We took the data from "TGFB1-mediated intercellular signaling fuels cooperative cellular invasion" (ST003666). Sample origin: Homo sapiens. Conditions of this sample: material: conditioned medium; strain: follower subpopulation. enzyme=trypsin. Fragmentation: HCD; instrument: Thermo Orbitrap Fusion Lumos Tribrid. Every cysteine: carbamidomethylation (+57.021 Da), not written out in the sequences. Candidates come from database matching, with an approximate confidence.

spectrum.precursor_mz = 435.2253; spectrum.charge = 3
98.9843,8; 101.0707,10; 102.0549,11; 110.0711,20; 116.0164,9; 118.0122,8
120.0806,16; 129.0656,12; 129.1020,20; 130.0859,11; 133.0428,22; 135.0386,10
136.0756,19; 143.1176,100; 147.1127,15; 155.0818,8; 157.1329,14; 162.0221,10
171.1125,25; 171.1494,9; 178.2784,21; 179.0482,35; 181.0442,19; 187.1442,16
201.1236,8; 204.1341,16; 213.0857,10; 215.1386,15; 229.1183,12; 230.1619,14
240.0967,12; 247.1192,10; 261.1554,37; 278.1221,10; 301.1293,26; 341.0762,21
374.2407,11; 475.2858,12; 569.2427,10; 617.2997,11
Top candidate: YHGQTLETLGGK
Conf.: confident
Mods: none; Elemental formula: C57H90N16O19; Theoretical neutral mass: 1302.6568 Da; Precursor error: -2.1 ppm; Share of listed intensity explained: 32%; Bond coverage: 6 of 11; Protein match: Transforming growth factor-beta-induced protein ig-h3 (TGFBI, Q15582); Organism: Homo sapiens; Observed mass: 1302.654 Da; Peptide ends: one end was not made by the enzyme; Residues the ladder does not order: Y1-H2, G3-E7
What each peak is: imm. Q at 101.07, imm. E at 102.05, imm. H at 110.07, y1-H2O at 129.10, y1-NH3 at 130.09, imm. Y at 136.08, y1 at 147.11, y2 at 204.13, y3 at 261.16, b2 at 301.13, y4 at 374.24, y5 at 475.29, b5-H2O at 569.24